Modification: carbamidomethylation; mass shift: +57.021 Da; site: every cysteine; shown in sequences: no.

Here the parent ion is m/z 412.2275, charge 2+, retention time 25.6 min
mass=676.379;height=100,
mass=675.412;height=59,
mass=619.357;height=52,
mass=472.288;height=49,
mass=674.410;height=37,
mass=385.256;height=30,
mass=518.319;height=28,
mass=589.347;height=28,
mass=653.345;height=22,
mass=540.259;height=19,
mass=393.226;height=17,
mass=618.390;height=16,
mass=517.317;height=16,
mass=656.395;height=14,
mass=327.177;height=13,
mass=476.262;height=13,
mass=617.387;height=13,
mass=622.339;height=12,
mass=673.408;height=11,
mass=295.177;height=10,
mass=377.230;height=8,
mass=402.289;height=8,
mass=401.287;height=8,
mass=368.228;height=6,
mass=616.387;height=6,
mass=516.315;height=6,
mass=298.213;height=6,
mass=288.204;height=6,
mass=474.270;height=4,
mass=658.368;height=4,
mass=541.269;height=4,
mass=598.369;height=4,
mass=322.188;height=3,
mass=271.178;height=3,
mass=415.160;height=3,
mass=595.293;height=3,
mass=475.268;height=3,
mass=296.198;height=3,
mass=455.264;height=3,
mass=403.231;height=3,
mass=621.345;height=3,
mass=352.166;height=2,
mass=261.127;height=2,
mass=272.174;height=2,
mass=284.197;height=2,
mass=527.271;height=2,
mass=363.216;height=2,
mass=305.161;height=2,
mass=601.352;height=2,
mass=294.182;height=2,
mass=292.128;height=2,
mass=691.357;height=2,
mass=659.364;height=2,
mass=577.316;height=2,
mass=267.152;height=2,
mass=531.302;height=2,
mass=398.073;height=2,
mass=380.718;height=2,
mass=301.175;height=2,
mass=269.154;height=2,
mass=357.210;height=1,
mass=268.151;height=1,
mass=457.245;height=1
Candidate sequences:
#1 FGFSPLR: 99%
PTMs: none; Chemical formula: C40H58N10O9; Monoisotopic mass: 822.4388 Da; Intensity explained: 37%; Backbone bonds with an ion: 5 of 6; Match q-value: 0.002; Taxon: Myxococcus xanthus; Neutral mass: 822.440 Da
Ion assignments: y2-NH3 271.178 | y2 288.204 | internal GFS 292.128 | y5-H2O++ 301.175 | b3 352.166 | y3-NH3 368.228 | y3 385.256 | y4-NH3 455.264 | y4 472.288 | y5-H2O 601.352 | y5 619.357 | y6-H2O 658.368 | y6 676.379

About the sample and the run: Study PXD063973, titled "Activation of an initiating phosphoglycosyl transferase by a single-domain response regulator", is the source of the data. Organism: Myxococcus xanthus DK 1622. Sample details: strain: DK1622 background; material: cells. Cleavage enzyme: trypsin. Acquisition: HCD on Orbitrap Exploris 480.